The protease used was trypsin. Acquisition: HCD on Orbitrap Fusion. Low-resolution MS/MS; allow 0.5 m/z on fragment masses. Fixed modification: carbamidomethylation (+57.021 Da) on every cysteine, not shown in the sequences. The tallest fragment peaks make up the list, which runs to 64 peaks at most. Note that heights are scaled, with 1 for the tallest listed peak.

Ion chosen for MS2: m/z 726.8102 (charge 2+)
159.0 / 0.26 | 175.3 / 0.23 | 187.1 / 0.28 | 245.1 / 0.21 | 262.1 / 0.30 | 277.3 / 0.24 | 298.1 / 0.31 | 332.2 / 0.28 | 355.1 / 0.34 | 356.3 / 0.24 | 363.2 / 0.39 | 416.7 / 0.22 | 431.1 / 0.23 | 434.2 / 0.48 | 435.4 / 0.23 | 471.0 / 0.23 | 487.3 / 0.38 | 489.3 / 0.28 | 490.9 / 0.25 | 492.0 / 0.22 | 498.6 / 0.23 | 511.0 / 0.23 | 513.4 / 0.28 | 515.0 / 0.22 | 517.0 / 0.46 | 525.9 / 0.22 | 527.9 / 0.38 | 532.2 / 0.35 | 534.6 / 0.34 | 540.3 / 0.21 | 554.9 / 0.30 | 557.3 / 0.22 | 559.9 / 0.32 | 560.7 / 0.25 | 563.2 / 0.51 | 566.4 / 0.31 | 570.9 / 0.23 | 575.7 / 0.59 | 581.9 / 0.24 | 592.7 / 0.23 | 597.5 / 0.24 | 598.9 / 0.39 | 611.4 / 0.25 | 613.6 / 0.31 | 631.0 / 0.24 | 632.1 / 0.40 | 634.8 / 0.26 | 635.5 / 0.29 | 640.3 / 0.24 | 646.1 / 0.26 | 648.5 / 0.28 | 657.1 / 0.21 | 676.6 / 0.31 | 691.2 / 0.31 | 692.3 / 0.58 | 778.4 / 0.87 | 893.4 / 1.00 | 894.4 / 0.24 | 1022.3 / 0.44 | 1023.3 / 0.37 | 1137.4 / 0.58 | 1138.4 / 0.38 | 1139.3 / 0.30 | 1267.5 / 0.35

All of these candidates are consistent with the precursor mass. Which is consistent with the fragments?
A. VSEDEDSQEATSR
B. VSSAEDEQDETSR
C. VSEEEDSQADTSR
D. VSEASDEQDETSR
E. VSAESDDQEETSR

It is A, VSEDEDSQEATSR. Matches among the b and y ions: 13 for A, 6 for B, 5 for C, 6 for D and 5 for E.

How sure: 0.99
Interpreted peaks: 262.1: y2, 363.2: y3, 434.2: y4, 563.2: y5, 691.2: y6, 778.4: y7, 893.4: y8, 1022.3: y9, 1137.4: y10, 187.1: b2, 431.1: b4, 245.1: y2-NH3, 298.1: b3-H2O, 657.1: b6-H2O, 159.0: a2, 532.2: a5, 894.4: y8 isotope, 1138.4: y10 isotope